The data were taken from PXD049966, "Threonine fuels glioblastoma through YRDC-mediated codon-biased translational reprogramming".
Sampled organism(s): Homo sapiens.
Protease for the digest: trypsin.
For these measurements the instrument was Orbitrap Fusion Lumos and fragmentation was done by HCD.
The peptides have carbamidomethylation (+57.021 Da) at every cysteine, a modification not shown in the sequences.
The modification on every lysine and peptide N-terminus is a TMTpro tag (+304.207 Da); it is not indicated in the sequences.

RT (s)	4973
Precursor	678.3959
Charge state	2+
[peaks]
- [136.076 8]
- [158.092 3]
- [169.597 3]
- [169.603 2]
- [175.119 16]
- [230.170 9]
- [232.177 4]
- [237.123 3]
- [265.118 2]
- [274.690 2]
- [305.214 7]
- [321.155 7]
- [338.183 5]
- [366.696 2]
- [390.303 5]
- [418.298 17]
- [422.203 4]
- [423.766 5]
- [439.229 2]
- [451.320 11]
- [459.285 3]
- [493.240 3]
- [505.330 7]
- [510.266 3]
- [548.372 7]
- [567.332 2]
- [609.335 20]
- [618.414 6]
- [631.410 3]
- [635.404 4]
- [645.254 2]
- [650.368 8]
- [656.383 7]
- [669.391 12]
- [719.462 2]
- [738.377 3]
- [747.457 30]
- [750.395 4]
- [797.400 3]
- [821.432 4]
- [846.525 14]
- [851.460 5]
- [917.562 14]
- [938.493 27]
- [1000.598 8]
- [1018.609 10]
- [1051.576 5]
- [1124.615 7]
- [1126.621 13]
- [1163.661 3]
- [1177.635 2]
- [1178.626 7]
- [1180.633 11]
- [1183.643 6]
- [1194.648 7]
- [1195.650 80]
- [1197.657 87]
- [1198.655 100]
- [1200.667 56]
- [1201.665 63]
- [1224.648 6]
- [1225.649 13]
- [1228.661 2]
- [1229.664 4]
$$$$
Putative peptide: LSLEVATYR
Posterior probability: 0.99
Monoisotopic mass: 1354.7781 Da
Error: -0.6 ppm
Bonds covered: 8 of 8
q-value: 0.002
Fragment matches:
immonium Y 136.076
y1-NH3 158.092
y1 175.119
cleaved tag 305.214
y2-NH3 321.155
y2 338.183
a1 390.303
b1 418.298
y3-NH3 422.203
y3 439.229
y4-NH3 493.240
b2 505.330
y4 510.266
y5 609.335
b3 618.414
prec-H2O++ 669.391
a4 719.462
y6 738.377
b4 747.457
b5 846.525
y7 851.460
b6 917.562
y8 938.493
b7-H2O 1000.598
b7 1018.609
b8-H2O 1163.661